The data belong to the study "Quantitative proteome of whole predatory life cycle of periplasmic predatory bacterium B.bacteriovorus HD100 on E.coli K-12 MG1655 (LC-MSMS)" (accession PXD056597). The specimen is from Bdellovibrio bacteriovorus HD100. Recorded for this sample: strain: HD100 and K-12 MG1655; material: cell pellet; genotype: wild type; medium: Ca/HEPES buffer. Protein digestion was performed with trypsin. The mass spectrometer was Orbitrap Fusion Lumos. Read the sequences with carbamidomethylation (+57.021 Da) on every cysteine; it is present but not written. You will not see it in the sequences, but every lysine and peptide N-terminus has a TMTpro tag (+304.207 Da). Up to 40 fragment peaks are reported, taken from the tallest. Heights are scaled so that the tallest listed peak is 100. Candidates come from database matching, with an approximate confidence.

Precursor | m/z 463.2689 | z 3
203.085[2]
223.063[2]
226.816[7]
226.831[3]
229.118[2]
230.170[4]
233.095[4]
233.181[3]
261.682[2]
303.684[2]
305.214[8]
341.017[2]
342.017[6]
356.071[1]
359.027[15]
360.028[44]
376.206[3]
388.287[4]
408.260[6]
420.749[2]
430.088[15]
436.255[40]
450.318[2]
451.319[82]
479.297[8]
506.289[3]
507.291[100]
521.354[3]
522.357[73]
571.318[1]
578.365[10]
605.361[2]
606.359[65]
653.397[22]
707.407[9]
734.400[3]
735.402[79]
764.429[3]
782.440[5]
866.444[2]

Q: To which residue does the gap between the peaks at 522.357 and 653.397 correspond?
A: gap=131.040; residue=methionine (M); residue mass=131.040

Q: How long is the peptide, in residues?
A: The peptide is 7 residues long.

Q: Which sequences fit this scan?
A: MAVEMAK (99%)

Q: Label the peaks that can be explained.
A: 203.085 internal-MA; 229.118 internal-VE; 261.682 y2++; 305.214 intact tag; 408.260 a1; 436.255 b1; 451.319 y1; 479.297 a2; 507.291 b2; 522.357 y2; 578.365 a3; 606.359 b3; 653.397 y3; 707.407 a4; 735.402 b4; 764.429 y4-H2O; 782.440 y4; 866.444 b5

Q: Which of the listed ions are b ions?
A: b1, b2, b3, b4 and b5.

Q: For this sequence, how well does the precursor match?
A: We calculate m/z 463.2693, so the error is -0.8 ppm.

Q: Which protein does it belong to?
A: 3-oxoacyl-[acyl-carrier-protein] synthase 2 (fabF, Q6MLJ9), residues 93 to 99.